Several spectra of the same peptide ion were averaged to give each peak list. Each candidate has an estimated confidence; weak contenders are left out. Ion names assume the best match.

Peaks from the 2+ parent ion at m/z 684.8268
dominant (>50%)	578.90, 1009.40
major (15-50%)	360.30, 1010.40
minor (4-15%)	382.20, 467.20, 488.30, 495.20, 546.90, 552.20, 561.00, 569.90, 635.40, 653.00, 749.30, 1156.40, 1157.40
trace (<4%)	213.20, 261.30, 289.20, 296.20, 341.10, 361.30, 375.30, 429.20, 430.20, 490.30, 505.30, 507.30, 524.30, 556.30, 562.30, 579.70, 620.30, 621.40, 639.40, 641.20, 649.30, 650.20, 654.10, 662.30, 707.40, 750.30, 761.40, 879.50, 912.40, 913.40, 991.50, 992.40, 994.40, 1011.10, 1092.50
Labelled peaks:
- 749.30: y8
- 912.40: y9
- 1009.40: y10
- 1156.40: y11
- 578.90: y11++
- 635.40: y12++
- 360.30: b3
- 620.30: b5
- 994.40: b9
- 569.90: y11-H2O++
- 429.20: a4
- 361.30: b3 13C
- 750.30: y8 13C
- 913.40: y9 13C
- 1010.40: y10 13C
- 1157.40: y11 13C
Candidate sequences:
#1 VIM[Oxidation]PYSTADGGNK, probability 99%
Modifications: oxidation on M3
Formula: C58H93N15O21S
Matched intensity: 75%
Bond coverage: 6 of 12
Order taken from the database: S6-D9, G10-K13

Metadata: The analysed material came from Escherichia coli. The peptide ions were fragmented by CID. Fragment tolerance: 0.5 m/z.